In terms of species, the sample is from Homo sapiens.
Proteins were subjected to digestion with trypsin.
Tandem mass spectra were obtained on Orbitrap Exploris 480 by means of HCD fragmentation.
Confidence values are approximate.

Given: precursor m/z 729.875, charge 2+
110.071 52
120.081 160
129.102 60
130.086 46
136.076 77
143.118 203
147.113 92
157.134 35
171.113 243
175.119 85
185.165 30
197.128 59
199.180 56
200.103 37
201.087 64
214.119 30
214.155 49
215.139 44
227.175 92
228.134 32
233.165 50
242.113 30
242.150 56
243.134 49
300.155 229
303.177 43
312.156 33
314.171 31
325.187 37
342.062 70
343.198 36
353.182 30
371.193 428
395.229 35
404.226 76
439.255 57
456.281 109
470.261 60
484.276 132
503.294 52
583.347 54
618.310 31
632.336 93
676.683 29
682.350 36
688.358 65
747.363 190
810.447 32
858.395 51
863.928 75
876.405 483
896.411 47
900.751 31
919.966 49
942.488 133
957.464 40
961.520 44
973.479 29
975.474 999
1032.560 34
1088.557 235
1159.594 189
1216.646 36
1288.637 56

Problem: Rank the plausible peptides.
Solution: GLEAIVEDEVTQR (0.99)

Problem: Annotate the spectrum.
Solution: 143.118 -> a2+, 171.113 -> b2+, 175.119 -> y1+, 201.087 -> EA internal, 215.139 -> LE-CO internal, 243.134 -> LE internal, 300.155 -> b3+, 303.177 -> y2+, 314.171 -> LEA internal, 343.198 -> a4+, 353.182 -> b4-H2O+, 371.193 -> b4+, 404.226 -> y3+, 456.281 -> a5+, 484.276 -> b5+, 503.294 -> y4+, 583.347 -> b6+, 632.336 -> y5+, 747.363 -> y6+, 858.395 -> y7-H2O+, 876.405 -> y7+, 957.464 -> y8-H2O+, 975.474 -> y8+, 1088.557 -> y9+, 1159.594 -> y10+, 1288.637 -> y11+

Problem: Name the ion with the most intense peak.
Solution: Peak m/z 975.474 -> y8+: the last 8 residues (VEDEVTQR), charge 1+.

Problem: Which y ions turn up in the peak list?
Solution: y1, y2, y3, y4, y5, y6, y7, y8, y9, y10 and y11.

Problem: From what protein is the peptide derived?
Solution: Glycerol-3-phosphate acyltransferase 3 (GPAT3, Q53EU6), residues 103 to 115.

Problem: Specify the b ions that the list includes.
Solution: b2, b3, b4, b5 and b6.